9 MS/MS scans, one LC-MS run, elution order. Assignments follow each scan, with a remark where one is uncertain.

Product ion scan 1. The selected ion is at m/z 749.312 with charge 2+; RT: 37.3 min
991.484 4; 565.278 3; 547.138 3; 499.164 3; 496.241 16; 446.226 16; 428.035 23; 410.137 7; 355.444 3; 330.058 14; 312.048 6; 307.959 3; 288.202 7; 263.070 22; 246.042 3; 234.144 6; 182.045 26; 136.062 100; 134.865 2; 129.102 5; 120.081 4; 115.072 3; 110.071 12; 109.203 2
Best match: DM[Oxidation]FLDDQGNPDSK - 90%
Assignments: y2 (234.144), y4 (446.226), b2 (263.070), b3 (410.137), y1-18 (129.102), imm(F) (120.081)

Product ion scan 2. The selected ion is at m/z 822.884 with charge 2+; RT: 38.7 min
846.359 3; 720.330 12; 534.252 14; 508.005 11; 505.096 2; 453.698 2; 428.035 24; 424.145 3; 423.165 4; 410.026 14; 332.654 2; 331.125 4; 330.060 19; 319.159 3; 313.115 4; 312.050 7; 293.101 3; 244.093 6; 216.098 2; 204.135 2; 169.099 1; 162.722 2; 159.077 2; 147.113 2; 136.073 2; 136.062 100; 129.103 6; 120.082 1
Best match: GDASQPAAQVWSQDGK - 90%
Assignments: y1 (147.113), y2 (204.135), y3 (319.159), y5 (534.252), y6 (720.330), b3 (244.093), b4 (331.125), y1-18 (129.103), b4-18 (313.115), a3 (216.098)

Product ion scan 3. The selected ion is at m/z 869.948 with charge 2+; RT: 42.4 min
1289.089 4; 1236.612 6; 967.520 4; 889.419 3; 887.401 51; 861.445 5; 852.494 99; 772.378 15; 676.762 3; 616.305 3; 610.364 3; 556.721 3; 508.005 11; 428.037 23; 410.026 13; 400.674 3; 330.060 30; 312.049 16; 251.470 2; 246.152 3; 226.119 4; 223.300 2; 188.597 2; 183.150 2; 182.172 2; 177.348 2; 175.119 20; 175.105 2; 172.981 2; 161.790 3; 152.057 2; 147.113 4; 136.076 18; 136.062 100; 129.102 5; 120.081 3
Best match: QAFRPGDDPQPLIER - 90%
Assignments: y1 (175.119), y7 (852.494), y8 (967.520), y11 (1236.612), b7 (772.378), b8 (887.401), int. PQ (226.119), imm(F) (120.081)

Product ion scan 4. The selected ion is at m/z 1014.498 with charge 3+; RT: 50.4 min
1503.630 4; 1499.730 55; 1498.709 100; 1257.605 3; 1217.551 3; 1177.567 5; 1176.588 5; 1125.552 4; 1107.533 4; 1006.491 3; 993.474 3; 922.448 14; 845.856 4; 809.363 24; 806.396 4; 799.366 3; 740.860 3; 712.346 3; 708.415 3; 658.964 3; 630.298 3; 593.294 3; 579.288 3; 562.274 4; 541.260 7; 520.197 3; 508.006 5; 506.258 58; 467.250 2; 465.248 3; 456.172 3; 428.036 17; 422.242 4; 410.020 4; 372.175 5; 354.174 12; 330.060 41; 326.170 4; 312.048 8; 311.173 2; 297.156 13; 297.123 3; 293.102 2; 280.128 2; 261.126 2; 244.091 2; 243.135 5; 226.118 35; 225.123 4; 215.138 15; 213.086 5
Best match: ITPDNGALTFAGEAALPGSPTHISTDHHGR isolated at M+1 - 85%
Assignments: y4 (506.258), y7 (809.363), y8 (922.448), y11 (1257.605), y14 (1498.709), y15(2+) (806.396), b2 (215.138), b5 (541.260), y14-18(2+) (740.860), int. PD (213.086)

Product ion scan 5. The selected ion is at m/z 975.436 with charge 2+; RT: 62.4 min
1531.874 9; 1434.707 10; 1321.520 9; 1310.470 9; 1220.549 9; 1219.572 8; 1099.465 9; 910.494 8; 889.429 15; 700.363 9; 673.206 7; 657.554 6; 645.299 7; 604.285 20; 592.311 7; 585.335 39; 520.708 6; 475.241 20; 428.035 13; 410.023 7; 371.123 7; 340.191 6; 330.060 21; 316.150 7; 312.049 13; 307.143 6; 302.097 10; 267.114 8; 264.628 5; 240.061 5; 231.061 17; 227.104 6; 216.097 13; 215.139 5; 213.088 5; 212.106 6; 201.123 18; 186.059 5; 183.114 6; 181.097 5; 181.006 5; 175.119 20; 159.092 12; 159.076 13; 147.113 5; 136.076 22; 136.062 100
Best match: DDASQTLNTDWVEWNR - 90%
Assignments: y1 (175.119), y3 (475.241), y4 (604.285), y6 (889.429), b2 (231.061), b3 (302.097), b4-18 (371.123), imm(W) (159.092)

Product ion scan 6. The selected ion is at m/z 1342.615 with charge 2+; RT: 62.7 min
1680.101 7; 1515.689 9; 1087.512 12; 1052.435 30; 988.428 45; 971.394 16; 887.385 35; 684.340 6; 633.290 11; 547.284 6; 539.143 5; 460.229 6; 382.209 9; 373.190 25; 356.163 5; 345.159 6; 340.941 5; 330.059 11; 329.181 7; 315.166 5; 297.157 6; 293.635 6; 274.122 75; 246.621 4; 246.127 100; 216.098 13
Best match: C[Carbamidomethyl]IVSQLAFADGEEIVTGNM[Oxidation]NNEEK - 60%
Assignments: y5 (633.290), y9 (1052.435), b2 (274.122), b3 (373.190), b4 (460.229), y8-64 (887.385), b6-17 (684.340), b10-18 (1087.512), b14-18 (1515.689), a2 (246.127), int. SQ (216.098), int. VSQ-18 (297.157), int. VSQ (315.166), int. SQL (329.181)

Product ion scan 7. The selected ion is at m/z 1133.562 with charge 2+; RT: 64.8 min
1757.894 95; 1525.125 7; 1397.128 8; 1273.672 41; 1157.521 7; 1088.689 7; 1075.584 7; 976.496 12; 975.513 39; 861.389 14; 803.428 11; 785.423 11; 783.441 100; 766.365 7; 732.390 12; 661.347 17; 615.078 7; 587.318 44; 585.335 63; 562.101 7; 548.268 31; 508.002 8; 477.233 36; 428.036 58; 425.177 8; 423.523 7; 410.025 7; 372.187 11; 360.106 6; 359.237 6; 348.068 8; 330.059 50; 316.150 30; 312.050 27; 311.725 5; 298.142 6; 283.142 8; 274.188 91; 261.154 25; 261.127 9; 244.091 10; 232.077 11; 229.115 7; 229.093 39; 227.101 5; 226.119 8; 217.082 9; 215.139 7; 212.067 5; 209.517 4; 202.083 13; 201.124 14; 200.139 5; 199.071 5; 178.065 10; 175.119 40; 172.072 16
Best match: NGGVNSGFM[Oxidation]IAQVTAAALASENK - 90%
Assignments: y2 (261.154), y4 (477.233), y5 (548.268), y6 (661.347), y7 (732.390), y8 (803.428), y10 (975.513), y13 (1273.672), b2 (172.072), b3 (229.093), y3-18 (372.187), y8-18 (785.423), b3-17 (212.067), b5-17 (425.177)

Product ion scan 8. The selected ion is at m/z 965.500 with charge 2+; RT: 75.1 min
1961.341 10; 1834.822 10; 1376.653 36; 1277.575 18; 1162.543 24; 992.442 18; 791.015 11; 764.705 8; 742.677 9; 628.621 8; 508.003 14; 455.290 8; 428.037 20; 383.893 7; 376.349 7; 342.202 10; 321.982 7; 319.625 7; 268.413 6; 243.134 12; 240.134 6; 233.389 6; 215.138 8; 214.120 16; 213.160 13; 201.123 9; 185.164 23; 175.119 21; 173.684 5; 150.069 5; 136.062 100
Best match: LVLEVVDAVSQEWSAER - 90%
Assignments: y1 (175.119), y8 (992.442), y10 (1162.543), y11 (1277.575), y12 (1376.653), b2 (213.160), b4 (455.290), a2 (185.164), int. VLE (342.202)

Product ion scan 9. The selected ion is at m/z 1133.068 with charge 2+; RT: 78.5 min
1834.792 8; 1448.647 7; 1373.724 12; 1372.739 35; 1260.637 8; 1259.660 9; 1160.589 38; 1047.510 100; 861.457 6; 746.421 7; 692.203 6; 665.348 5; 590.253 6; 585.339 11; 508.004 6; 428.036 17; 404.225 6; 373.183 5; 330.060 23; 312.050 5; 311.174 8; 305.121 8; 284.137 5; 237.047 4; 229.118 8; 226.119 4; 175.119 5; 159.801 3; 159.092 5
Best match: DIESYDAVLVLGEDITQTGAR - 90%
Assignments: y1 (175.119), y4 (404.225), y7 (746.421), y10 (1047.510), y11 (1160.589), y12 (1259.660), y13 (1372.739), b2 (229.118)

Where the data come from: Phosphopeptide enrichment by HAMMOC; proteomics LC-MS/MS processed with MaxQuant. Digest: trypsin.